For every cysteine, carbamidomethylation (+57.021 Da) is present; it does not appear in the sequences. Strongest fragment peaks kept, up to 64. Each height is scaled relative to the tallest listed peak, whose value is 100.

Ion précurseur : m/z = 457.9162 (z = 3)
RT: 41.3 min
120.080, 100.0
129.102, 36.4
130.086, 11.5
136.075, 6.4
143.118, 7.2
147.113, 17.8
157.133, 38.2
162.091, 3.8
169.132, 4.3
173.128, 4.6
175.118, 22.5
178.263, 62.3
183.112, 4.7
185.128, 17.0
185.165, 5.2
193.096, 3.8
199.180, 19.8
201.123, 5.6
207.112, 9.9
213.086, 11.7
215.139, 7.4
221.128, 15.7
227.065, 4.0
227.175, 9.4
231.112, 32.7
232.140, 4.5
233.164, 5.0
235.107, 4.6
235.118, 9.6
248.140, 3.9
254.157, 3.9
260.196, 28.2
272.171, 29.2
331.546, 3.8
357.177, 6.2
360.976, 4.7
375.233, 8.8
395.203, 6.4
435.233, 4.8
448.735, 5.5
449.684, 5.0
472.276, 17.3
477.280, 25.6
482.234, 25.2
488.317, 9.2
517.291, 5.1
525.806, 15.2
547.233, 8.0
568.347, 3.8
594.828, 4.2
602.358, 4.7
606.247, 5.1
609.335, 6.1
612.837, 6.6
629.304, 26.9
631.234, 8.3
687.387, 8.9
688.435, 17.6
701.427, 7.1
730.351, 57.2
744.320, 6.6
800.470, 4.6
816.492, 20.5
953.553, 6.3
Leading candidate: FSSPHQSLLSIR, 99%
Molecular formula: C61H98N18O18
Calculated monoisotopic mass: 1370.7306 Da
Matched intensity: 28%
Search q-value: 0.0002
Measured neutral mass: 1370.727 Da
Stretches of unproven order: S7-L8, S10-I11
Peaks accounted for:
120.080, 100.0 = immonium F
129.102, 36.4 = n/a
130.086, 11.5 = n/a
136.075, 6.4 = n/a
143.118, 7.2 = n/a
147.113, 17.8 = n/a
157.133, 38.2 = n/a
162.091, 3.8 = n/a
169.132, 4.3 = n/a
173.128, 4.6 = n/a
175.118, 22.5 = y1
178.263, 62.3 = n/a
183.112, 4.7 = n/a
185.128, 17.0 = n/a
185.165, 5.2 = n/a
193.096, 3.8 = n/a
199.180, 19.8 = n/a
201.123, 5.6 = n/a
207.112, 9.9 = a2
213.086, 11.7 = n/a
215.139, 7.4 = n/a
221.128, 15.7 = n/a
227.065, 4.0 = n/a
227.175, 9.4 = n/a
231.112, 32.7 = n/a
232.140, 4.5 = n/a
233.164, 5.0 = n/a
235.107, 4.6 = b2
235.118, 9.6 = n/a
248.140, 3.9 = n/a
254.157, 3.9 = n/a
260.196, 28.2 = n/a
272.171, 29.2 = n/a
331.546, 3.8 = n/a
357.177, 6.2 = n/a
360.976, 4.7 = n/a
375.233, 8.8 = y3
395.203, 6.4 = n/a
435.233, 4.8 = n/a
448.735, 5.5 = n/a
449.684, 5.0 = n/a
472.276, 17.3 = n/a
477.280, 25.6 = y8 2+
482.234, 25.2 = n/a
488.317, 9.2 = y4
517.291, 5.1 = y9-NH3 2+
525.806, 15.2 = y9 2+
547.233, 8.0 = n/a
568.347, 3.8 = n/a
594.828, 4.2 = n/a
602.358, 4.7 = n/a
606.247, 5.1 = n/a
609.335, 6.1 = n/a
612.837, 6.6 = y11 2+
629.304, 26.9 = n/a
631.234, 8.3 = n/a
687.387, 8.9 = n/a
688.435, 17.6 = y6
701.427, 7.1 = n/a
730.351, 57.2 = n/a
744.320, 6.6 = n/a
800.470, 4.6 = n/a
816.492, 20.5 = y7
953.553, 6.3 = y8

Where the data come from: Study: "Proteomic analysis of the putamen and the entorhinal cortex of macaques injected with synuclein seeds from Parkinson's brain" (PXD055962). Putamen and entorhinal cortex patches lysed in RIPA; 5 µg protein short SDS-PAGE, in-gel trypsin digestion, peptide extraction; label-free LC-MS/MS on Orbitrap Fusion Lumos. The sample: organism: Papio (baboon). The enzyme used for digestion was trypsin. Spectra were recorded on Orbitrap Fusion Lumos using HCD fragmentation.